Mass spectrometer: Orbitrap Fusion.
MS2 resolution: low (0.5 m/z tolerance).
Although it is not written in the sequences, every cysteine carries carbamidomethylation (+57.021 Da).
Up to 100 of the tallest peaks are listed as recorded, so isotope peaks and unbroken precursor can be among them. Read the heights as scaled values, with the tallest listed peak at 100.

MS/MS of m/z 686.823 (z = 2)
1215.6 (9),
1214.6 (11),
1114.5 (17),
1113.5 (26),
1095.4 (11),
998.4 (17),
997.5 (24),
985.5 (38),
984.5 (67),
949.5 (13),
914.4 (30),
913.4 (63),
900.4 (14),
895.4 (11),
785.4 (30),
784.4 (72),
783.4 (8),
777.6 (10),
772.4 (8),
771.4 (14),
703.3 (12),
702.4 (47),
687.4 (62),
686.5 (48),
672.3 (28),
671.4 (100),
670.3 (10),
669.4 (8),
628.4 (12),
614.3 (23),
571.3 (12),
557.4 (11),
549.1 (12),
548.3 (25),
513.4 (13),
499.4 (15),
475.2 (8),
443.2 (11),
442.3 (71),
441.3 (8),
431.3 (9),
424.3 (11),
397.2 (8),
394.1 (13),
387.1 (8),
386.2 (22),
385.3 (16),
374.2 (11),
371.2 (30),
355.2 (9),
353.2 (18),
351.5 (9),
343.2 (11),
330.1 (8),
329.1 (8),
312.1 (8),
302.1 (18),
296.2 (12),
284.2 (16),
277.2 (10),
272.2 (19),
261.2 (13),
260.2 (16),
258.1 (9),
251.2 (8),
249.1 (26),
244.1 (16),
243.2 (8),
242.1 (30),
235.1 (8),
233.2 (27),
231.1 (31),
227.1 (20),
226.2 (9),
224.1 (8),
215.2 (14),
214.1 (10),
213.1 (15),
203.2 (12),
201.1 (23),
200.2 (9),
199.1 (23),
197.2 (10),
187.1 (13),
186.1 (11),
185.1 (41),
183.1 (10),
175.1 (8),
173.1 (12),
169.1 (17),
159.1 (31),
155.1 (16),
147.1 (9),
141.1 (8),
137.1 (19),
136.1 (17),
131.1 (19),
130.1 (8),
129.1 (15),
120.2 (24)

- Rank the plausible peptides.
  SATEAELGGDAWR(+10) (confidence 99%)

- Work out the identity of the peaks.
  - y1, 185.1
- y2, 371.2
- y3, 442.3
- y5, 614.3
- y6, 671.4
- y7, 784.4
- y8, 913.4
- y9, 984.5
- y10, 1113.5
- y11, 1214.6
- b3, 260.2
- b7, 702.4
- y2-H2O, 353.2
- y3-H2O, 424.3
- y8-H2O, 895.4
- b2-H2O, 141.1
- b3-H2O, 242.1
- b6-H2O, 571.3
- a2, 131.1
- y4 or y10++, 557.4
- y3 iso1, 443.2
- y6 iso1, 672.3
- b7 iso1, 703.3
- y7 iso1, 785.4
- y8 iso1, 914.4
- y9 iso1, 985.5
- y10 iso1, 1114.5
- y11 iso1, 1215.6

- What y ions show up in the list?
  y1, y2, y3, y5, y6, y7, y8, y9, y10 and y11.

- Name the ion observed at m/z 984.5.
  For m/z 984.5, the assignment is y9: the last 9 residues (AELGGDAWR), charge 1+.